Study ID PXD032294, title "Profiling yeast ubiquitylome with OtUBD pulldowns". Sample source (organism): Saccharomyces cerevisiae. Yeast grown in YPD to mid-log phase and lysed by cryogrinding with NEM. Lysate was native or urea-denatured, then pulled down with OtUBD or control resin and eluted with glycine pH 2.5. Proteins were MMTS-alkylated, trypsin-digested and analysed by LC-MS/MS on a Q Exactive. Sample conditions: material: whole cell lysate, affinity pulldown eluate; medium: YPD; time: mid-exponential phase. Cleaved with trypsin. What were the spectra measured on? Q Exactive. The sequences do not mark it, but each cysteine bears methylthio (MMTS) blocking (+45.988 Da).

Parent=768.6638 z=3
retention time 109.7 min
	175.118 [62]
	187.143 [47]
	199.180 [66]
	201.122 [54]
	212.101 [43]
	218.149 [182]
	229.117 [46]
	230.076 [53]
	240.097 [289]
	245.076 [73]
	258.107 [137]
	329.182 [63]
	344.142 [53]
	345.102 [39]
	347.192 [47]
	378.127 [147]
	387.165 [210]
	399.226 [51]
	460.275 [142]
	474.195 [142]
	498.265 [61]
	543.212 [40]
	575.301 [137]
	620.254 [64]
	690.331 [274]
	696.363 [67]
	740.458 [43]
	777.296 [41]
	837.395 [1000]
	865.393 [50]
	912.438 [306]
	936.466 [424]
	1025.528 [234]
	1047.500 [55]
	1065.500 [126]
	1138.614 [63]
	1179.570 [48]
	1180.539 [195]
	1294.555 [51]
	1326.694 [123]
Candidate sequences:
1. EQFSSESSGANDEVFDDLEAK (very high)
PTMs: none; Chemical formula: C96H142N24O42; Theoretical neutral mass: 2302.9713 Da; Precursor mass error: -0.8 ppm; Explained intensity: 74%; Bond coverage: 11 of 20; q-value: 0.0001; From protein: Protein SNQ2 (SNQ2, P32568); Taxon: Saccharomyces cerevisiae; Neutral mass: 2302.970 Da; Order not fixed by the main ion series: E1-Q2, F3-A10, A20-K21
Fragment annotation: 201.12 is y2-NH3+ | 218.15 is y2+ | 229.12 is int(EV) | 230.08 is int(ND) | 240.10 is b2-H2O+ | 245.08 is int(DE) | 258.11 is b2+ | 329.18 is y3-H2O+ | 344.14 is int(DEV) | 347.19 is y3+ | 378.13 is int(FDD) | 387.17 is b3-H2O+ | 460.28 is y4+ | 474.20 is b4-H2O+ | 575.30 is y5+ | 690.33 is y6+ | 777.30 is b7-H2O+ | 837.40 is y7+ | 936.47 is y8+ | 1047.50 is y9-H2O+ | 1065.50 is y9+ | 1180.54 is y10+ | 1294.56 is y11+